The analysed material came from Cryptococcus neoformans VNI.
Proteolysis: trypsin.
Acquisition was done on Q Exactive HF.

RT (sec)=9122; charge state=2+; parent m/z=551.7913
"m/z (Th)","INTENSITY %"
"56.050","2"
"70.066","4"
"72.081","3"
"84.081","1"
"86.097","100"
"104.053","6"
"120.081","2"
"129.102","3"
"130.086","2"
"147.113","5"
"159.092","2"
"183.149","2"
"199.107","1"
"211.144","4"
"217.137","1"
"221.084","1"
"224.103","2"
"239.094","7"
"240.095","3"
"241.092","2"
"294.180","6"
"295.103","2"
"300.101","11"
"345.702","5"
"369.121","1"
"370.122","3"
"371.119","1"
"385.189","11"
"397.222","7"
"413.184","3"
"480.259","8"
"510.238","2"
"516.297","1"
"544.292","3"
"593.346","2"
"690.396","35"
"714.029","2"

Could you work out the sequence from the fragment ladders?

With a charge of 2+, the precursor at m/z 551.7913 amounts to 1101.568 Da as a neutral molecule.

Reading the y ions from the C-terminus, with water plus a proton (19.018) as the start:
y1 147.113: +128.095 = K
y2 294.180: +147.067 = F
y3 480.259: +186.079 = W
y4 593.346: +113.087 = L/I
y5 690.396: +97.050 = P
Interval from the last y ion to the full peptide (MH+): 412.18 = a stretch that the mass alone does not identify

b series read N-terminus first; origin at a proton (1.007):
b 300.101: +299.094 = a stretch that the mass alone does not identify
b 413.184: +113.083 = L/I
b 510.238: +97.054 = P

Together the steps give [299.094 Da]LPLWFK, with each open stretch written as its mass. L = Leu or Ile.

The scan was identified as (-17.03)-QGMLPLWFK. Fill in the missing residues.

299.094: (-17.03)-QGM, 299.094 by calculation
Calculated mass 1101.568 Da; observed 1101.568 Da.

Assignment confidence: 99%
Identified fragments:
- 86.097: imm. L/I
- 690.396: y5+
- 300.101: b3+
- 385.189: a4+
- 480.259: y3+
- 397.222: int. PLW
- 294.180: y2+
- 104.053: imm. M
- 147.113: y1+
- 345.702: y5++
- 70.066: imm. P
- 211.144: int. LP
- 413.184: b4+
- 129.102: y1-H2O+
- 544.292: int. PLWF
- 183.149: int. LP-CO
- 159.092: imm. W
- 593.346: y4+
- 120.081: imm. F
- 510.238: b5+
- 130.086: y1-NH3+
- 84.081: imm. K-NH3